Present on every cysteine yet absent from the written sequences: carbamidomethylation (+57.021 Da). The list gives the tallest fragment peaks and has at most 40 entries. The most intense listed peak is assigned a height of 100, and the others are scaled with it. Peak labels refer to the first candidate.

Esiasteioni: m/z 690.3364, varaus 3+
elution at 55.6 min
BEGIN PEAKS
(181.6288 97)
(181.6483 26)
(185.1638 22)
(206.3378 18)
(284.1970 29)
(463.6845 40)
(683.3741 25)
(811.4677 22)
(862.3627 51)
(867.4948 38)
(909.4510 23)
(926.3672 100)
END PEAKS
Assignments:
- 926.3672: y7
- 463.6845: y7²⁺
- 284.1970: b3
- 683.3741: b7
- 867.4948: b9
Proposed sequence: AVIAEQAIAYLPNYDDM[+15.9949]R - tentative
Precursor neutral mass: 2067.987 Da

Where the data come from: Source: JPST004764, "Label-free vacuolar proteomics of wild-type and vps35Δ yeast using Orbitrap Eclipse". The sample analysed here came from Saccharomyces cerevisiae. Vacuole isolation from stationary-phase cells; digestion with the Preomics iST kit; label-free DDA on an Orbitrap Eclipse with FAIMS (-45/-65 V); Proteome Discoverer search against UniProt yeast, 1% FDR. Peptides were generated by digestion with trypsin. Instrument used: Orbitrap Eclipse. Fragmentation used: HCD.